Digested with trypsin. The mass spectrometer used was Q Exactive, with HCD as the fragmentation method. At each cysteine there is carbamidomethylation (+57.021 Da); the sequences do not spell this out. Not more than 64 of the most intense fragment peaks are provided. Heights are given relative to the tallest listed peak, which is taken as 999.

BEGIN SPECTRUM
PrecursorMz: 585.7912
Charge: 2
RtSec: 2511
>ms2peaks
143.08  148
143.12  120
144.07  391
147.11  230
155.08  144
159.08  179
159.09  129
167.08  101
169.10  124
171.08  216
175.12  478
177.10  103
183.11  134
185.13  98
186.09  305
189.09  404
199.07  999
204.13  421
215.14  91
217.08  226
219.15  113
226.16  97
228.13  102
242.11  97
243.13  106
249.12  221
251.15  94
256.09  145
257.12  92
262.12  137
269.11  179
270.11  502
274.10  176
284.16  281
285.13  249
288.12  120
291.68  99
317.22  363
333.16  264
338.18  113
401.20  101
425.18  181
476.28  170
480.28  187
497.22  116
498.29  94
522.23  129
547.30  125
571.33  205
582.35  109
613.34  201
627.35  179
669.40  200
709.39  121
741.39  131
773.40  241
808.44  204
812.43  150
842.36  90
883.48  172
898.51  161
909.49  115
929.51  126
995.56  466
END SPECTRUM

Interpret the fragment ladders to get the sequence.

With a charge of 2+, the precursor at m/z 585.7912 amounts to 1169.568 Da as a neutral molecule.

y series | from C-terminus | start H2O + H+ (19.018):
y1 147.11: +128.09 = K
y2 204.13: +57.02 = G
y3 317.22: +113.09 = L/I
y4 480.28: +163.06 = Y
y5 627.35: +147.07 = F
y6 741.39: +114.04 = N
y7 812.43: +71.04 = A
y8 883.48: +71.05 = A
End of the y ladder to MH+: 287.10 = a gap of unknown composition

b series, N-terminal end first, starting from the mass of a proton (1.007):
b2 217.08: +216.07 = maybe D + T, or E + S; order not shown
b3 288.12: +71.04 = A

Combined: [gap 216.07]AAANFYLGK. These steps give only the mass of each gap. Mass does not tell L from I, so L stands for either.

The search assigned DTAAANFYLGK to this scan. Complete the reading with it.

The gap of 216.07 is DT, calculated 216.075.
Peptide mass: 1169.572 Da (calculated).

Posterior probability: 0.99
Marked peaks:
147.11	y1 +K
204.13	y2 +G
317.22	y3 +L
480.28	y4 +Y
627.35	y5 +F
741.39	y6 +N
812.43	y7 +A
883.48	y8 +A
217.08	b2 +DT
288.12	b3 +A
199.07	b2-H2O
270.11	b3-H2O
189.09	a2
257.12	AAN internal
333.16	ANF internal
425.18	NFY internal